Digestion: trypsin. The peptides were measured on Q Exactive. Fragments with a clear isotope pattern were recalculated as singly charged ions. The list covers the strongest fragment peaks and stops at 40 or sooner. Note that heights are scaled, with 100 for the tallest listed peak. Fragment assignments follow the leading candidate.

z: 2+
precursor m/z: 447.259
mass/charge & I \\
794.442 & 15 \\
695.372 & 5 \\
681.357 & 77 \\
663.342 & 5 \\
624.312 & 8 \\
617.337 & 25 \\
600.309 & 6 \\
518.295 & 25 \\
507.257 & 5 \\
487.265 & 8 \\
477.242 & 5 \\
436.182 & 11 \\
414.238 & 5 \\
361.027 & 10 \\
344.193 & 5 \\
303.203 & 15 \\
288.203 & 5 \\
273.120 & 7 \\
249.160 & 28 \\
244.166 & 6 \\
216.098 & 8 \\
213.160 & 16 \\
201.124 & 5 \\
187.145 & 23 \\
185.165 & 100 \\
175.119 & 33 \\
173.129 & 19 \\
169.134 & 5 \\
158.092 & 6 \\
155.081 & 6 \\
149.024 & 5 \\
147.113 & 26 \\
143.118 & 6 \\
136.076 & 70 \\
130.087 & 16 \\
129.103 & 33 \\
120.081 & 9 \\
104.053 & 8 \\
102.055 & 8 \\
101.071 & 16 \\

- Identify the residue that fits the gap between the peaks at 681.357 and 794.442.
  It works out to 113.085, which fits leucine or isoleucine (L/I) (residue mass 113.084).

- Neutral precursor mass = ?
  892.503 Da, which is the difference m/z − 1.00728 multiplied by 2.

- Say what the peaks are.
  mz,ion
147.113,y1
303.203,y3
518.295,y5
681.357,y6
794.442,y7
213.160,b2
129.103,y1-H2O
130.087,y1-NH3
414.238,y4-NH3
663.342,y6-H2O
185.165,a2
216.098,int SQ
273.120,int SQG
436.182,int YSQG
101.071,imm(Q)
136.076,imm(Y)

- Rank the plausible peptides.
  VLYSQGVK, 99%

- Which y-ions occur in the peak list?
  y1, y3, y5, y6 and y7.

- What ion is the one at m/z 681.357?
  The signal at m/z 681.357 is annotated y6: the last 6 residues (YSQGVK), charge 1+.

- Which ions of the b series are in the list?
  b2.